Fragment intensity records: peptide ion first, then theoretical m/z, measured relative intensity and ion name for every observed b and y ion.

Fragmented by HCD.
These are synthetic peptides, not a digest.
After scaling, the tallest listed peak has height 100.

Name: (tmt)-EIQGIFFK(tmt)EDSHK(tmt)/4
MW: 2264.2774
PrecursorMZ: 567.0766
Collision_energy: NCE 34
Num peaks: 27
257.171 28 y2++
358.200 3 y4++
359.213 20 b1
376.276 53 y1
401.236 2 y6+++
422.722 2 y5++
450.259 5 y7+++
472.297 31 b2
499.282 10 y8+++
513.335 17 y2
536.977 1 y9+++
555.984 1 y10+++
600.367 44 y3
601.351 31 y6++
657.377 100 b4
674.885 40 y7++
711.431 5 b8++
715.394 11 y4
748.419 58 y8++
770.461 33 b5
775.953 4 b9++
804.961 3 y9++
833.466 39 b10++
844.436 10 y5
876.982 7 b11++
917.529 9 b6
1064.598 1 b7

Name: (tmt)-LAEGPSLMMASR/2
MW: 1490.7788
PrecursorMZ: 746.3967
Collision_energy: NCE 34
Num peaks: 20
175.119 56 y1
262.151 9 y2
333.188 11 y3
343.254 100 b1
414.291 49 b2
464.229 6 y4
543.334 72 b3
595.269 7 y5
600.355 28 b4
708.353 7 y6
784.440 19 b6
892.438 25 y8
897.524 38 b7
949.459 73 y9
1028.565 30 b8
1078.502 35 y10
1149.539 59 y11
1159.605 11 b9
1230.642 6 b10
1317.674 13 b11

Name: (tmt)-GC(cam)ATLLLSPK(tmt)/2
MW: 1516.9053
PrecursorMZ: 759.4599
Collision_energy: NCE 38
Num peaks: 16
287.192 12 b1
376.276 29 y1
447.222 19 b2
473.328 100 y2
518.259 16 b3
560.361 37 y3
619.307 34 b4
673.445 15 y4
732.391 40 b5
786.529 9 y5
845.475 36 b6
899.613 4 y6
958.559 21 b7
1000.660 2 y7
1045.591 14 b8
1071.698 1 y8

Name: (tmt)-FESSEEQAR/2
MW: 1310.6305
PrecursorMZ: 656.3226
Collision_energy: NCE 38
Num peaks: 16
175.119 100 y1
246.156 7 y2
374.215 30 y3
377.239 23 b1
503.257 19 y4
506.281 29 b2
593.313 21 b3
632.300 6 y5
680.345 18 b4
719.332 6 y6
806.364 27 y7
809.388 42 b5
935.406 23 y8
938.430 39 b6
1066.489 22 b7
1137.526 19 b8

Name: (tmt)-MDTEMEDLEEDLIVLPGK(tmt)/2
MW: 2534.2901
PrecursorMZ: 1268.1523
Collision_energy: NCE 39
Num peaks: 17
361.211 7 b1
376.276 14 y1
433.297 6 y2
476.238 22 b2
530.350 100 y3
577.285 4 b3
643.434 23 y4
706.328 21 b4
742.502 11 y5
837.368 11 b5
966.411 11 b6
1081.438 38 b7
1194.522 8 b8
1323.565 9 b9
1452.607 4 b10
1567.634 18 b11
1680.718 6 b12

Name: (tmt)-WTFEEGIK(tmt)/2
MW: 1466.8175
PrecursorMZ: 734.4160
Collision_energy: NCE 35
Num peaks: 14
376.276 100 y1
416.250 81 b1
489.360 13 y2
517.297 47 b2
546.381 77 y3
664.366 20 b3
675.424 42 y4
793.408 36 b4
804.466 24 y5
922.451 24 b5
951.535 23 y6
979.472 23 b6
1052.583 37 y7
1092.556 12 b7

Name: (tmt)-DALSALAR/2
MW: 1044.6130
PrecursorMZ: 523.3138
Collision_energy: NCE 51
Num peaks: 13
175.119 100 y1
246.156 11 y2
345.197 68 b1
359.240 5 y3
416.234 76 b2
430.277 6 y4
517.309 8 y5
529.318 64 b3
616.350 78 b4
630.393 4 y6
687.387 19 b5
701.430 20 y7
800.472 2 b6

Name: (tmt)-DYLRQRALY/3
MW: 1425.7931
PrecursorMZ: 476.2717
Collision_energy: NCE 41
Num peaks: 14
182.081 33 y1
295.165 6 y2
345.197 100 b1
389.226 26 b4++
403.735 16 y6++
453.256 14 b5++
460.277 33 y7++
508.260 86 b2
522.303 15 y4
531.306 4 b6++
541.809 33 y8++
621.345 22 b3
650.362 17 y5
905.504 8 b5

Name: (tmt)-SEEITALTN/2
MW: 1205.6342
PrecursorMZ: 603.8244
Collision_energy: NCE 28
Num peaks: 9
133.061 22 y1
234.108 70 y2
347.193 5 y3
575.287 8 b3
688.371 20 b4
789.419 29 b5
860.456 100 b6
973.540 61 b7
1074.588 10 b8

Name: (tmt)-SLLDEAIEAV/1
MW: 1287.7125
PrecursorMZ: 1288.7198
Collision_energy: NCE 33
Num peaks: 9
317.202 16 b1
430.286 31 b2
543.370 26 b3
658.397 76 b4
787.440 71 b5
858.477 100 b6
971.561 53 b7
1100.604 51 b8
1171.641 24 b9

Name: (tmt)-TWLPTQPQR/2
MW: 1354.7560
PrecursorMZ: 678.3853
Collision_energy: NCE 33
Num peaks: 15
175.119 53 y1
303.178 2 y2
331.218 75 b1
363.698 2 y6++
400.230 30 y3
517.297 67 b2
528.289 5 y4
629.337 5 y5
630.381 100 b3
726.389 89 y6
828.482 10 b5
839.473 21 y7
956.540 22 b6
1025.553 30 y8
1181.652 5 b8

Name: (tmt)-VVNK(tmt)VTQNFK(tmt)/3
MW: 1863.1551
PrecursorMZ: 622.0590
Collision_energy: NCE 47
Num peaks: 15
329.239 100 b1
376.276 69 y1
428.307 46 b2
450.308 32 b4++
499.842 10 b5++
523.344 32 y2
542.350 29 b3
550.366 12 b6++
614.395 7 b7++
637.387 32 y3
671.416 6 b8++
765.446 15 y4
866.493 21 y5
899.608 9 b4
965.562 10 y6

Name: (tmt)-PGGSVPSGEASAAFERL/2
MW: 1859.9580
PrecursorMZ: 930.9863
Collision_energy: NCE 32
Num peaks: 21
288.203 24 y2
384.244 14 b2
441.266 14 b3
528.298 52 b4
569.280 10 y11++
627.366 100 b5
635.351 5 y5
793.420 6 y7
864.457 29 y8
865.439 58 b16++
868.473 6 b8
997.515 18 b9
1068.552 8 b10
1137.553 6 y11
1155.584 8 b11
1226.621 8 b12
1234.606 81 y12
1333.675 13 y13
1420.707 6 y14
1477.728 8 y15
1534.750 8 y16

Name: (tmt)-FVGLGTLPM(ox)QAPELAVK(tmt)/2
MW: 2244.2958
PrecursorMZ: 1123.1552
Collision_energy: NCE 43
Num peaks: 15
376.276 76 y1
377.239 100 b1
475.344 43 y2
476.307 51 b2
533.328 73 b3
546.381 35 y3
646.413 44 b4
659.465 25 y4
703.434 64 b5
788.508 3 y5
804.482 85 b6
885.561 64 y6
917.566 41 b7
956.598 16 y7
1084.656 4 y8